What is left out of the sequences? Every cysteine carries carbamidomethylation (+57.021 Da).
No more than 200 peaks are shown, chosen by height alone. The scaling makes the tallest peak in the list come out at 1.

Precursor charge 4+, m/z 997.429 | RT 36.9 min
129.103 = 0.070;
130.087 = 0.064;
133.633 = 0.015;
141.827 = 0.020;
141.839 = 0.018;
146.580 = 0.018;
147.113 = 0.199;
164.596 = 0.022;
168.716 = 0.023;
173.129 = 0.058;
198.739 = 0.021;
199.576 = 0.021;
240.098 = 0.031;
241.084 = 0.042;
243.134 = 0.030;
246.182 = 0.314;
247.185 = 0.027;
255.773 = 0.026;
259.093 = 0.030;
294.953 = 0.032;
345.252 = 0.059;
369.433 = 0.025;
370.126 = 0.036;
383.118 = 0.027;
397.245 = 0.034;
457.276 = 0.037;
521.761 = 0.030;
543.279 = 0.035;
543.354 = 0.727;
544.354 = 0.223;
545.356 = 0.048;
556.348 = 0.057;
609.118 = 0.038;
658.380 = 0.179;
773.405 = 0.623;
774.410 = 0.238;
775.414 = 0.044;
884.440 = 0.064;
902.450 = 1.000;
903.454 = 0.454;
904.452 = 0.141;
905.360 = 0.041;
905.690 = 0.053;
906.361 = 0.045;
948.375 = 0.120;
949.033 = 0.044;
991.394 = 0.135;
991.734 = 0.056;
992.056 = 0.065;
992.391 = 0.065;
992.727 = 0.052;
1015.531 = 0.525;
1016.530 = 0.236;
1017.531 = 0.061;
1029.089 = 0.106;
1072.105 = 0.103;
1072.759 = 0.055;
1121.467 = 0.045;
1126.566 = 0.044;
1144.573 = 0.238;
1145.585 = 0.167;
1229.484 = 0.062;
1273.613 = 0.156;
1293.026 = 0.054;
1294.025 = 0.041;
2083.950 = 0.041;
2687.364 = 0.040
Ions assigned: 902.450 is y8+; 543.354 is y5+; 773.405 is y7+; 1015.531 is y9+; 903.454 is y8+ 13C; 246.182 is y2+; 774.410 is y7+ 13C; 1144.573 is y10+; 1016.530 is y9+ 13C; 544.354 is y5+ 13C; 147.113 is y1+; 658.380 is y6+; 1145.585 is y10+ 13C; 1273.613 is y11+; 904.452 is y8+ 13C2; 991.394 is b25+++; 948.375 is b24+++; 1029.089 is b26+++; 1072.105 is b27+++; 129.103 is y1-H2O+; 130.087 is y1-NH3+; 884.440 is y8-H2O+; 1017.531 is y9+ 13C2; 345.252 is y3+; 173.129 is y3++; 556.348 is b5+; 991.734 is b25+++ 13C; 1293.026 is b22++; 905.690 is b23+++ 13C; 545.356 is y5+ 13C2; 1121.467 is y19-NH3++; 1126.566 is y10-H2O+; 775.414 is y7+ 13C2; 241.084 is internal-EE-H2O; 905.360 is b23+++; 457.276 is b4+; 397.245 is internal-PTVV; 243.134 is internal-EL; 259.093 is internal-EE; 247.185 is y2+ 13C
Best hit: SLQKVDEEDSDEESHHDEMSEQEEELEDDPTVVK - highly likely, 90%
PTMs: none
Formula: C161H248N42O74S
Explained intensity: 88%
Bond coverage: 13 of 33
Stretches of unproven order: S1-K4, D6-Q22, P30-T31

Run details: The biological source of the sample is Homo sapiens. Digestion: trypsin. Frag. method: HCD.